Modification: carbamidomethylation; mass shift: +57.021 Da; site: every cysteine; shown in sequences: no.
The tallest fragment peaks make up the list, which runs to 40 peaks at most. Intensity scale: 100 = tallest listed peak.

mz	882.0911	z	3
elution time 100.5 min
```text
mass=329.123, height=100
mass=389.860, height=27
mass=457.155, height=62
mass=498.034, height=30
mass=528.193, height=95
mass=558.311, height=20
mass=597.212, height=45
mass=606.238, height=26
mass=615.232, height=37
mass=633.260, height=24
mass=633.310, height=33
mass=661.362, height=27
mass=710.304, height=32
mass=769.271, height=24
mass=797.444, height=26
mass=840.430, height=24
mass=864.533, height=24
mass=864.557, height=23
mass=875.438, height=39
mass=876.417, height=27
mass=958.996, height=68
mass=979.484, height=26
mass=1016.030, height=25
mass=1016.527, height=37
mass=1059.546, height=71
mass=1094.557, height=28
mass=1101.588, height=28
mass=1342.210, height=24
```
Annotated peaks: 633.310 is y5; 1101.588 is y9; 958.996 is y16++; 1094.557 is y19++; 457.155 is b4; 528.193 is b5; 615.232 is b6; 597.212 is b6-H2O; 710.304 is b7-H2O; 876.417 is p-NH3+++
Sequence: [-17.0265]-QSEEASIDDLMELVQQIVAFHMK (prob. 0.90)
Mods: cyclisation to pyroglutamate on the N-terminus
Share of listed intensity explained: 43%
Cleavages seen: 6 of 22
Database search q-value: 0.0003
Taxon: Arabidopsis thaliana
Measured neutral mass: 2643.251 Da

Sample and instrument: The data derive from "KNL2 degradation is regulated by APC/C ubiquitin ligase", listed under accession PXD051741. This one is from Arabidopsis thaliana. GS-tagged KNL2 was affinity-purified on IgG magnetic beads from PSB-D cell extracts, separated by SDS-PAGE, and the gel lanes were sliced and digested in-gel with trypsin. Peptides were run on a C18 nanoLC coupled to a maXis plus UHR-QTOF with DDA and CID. The proteins underwent trypsin digestion. Measured on maXis.